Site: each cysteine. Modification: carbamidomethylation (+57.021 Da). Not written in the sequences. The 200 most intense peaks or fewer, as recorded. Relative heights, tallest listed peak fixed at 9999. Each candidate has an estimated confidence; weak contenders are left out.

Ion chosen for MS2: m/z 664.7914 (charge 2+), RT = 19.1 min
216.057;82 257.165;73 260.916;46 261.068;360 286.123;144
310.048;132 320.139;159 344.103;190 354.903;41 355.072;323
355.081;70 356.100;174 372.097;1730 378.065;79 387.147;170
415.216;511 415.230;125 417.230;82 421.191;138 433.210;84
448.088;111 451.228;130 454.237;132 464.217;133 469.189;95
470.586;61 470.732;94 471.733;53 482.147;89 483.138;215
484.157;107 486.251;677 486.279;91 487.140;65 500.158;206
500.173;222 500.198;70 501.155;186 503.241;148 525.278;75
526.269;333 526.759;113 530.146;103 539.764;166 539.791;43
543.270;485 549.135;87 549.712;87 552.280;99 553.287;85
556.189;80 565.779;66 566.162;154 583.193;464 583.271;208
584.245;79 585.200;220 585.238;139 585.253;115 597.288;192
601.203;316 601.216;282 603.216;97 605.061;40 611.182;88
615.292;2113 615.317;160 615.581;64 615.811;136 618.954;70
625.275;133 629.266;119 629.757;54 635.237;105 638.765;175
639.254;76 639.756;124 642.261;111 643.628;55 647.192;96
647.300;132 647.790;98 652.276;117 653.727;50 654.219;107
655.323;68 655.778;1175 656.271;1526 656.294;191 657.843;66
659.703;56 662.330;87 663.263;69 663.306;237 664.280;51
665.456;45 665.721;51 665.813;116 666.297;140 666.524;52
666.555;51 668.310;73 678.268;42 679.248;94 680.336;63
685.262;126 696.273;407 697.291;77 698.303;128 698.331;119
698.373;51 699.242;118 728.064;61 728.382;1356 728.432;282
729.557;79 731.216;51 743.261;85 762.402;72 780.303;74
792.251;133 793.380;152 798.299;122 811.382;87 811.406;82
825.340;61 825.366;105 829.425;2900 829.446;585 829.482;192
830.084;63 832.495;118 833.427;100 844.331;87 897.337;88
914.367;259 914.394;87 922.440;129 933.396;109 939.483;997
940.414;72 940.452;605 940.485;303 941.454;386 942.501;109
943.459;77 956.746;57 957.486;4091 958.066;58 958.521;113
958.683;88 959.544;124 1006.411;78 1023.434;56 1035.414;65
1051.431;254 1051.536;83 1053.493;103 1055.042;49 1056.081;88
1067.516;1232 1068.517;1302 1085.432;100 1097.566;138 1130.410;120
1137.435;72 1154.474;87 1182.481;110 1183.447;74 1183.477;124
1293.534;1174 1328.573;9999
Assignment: Y[+79.9663]QQTLEAHMK
Estimated probability: 99%
Modifications: phosphorylation on Y1
Explained intensity: 67%
Backbone bonds with an ion: 9 of 9
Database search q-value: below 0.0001
Precursor neutral mass: 1327.568 Da
Fragment assignments:
344.10 a2
355.07 b2-NH3
372.10 b2
415.22 y3
451.23 internal LEAH
469.19 internal EAHM
470.73 y8-NH3 2+
482.15 b3-H2O
483.14 b3-NH3
486.25 y4
500.16 b3
543.27 y9 2+
583.19 b4-H2O
597.29 y5-H2O
601.20 b4
615.29 y5
615.81 precursor-H3PO4 2+
655.78 precursor-H2O 2+
656.27 precursor-NH3 2+
696.27 b5-H2O
728.38 y6
811.41 y7-H2O
829.43 y7
897.34 b7-NH3
914.37 b7
939.48 y8-H2O
940.45 y8-NH3
940.49 y8-H2O M+1
941.45 y8-NH3 M+1
957.49 y8
1023.43 a8
1051.43 b8
1068.52 y9-NH3
1154.47 a9
1182.48 b9
1183.48 b9 M+1
1328.57 precursor

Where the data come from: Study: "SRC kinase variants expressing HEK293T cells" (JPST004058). Origin (species): Homo sapiens. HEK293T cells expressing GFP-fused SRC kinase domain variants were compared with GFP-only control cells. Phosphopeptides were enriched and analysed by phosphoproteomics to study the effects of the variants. Sample details: strain: HEK293T; material: cell lysate; extract: TiO2 phosphopeptide enrichment. Enzyme used for proteolysis: trypsin.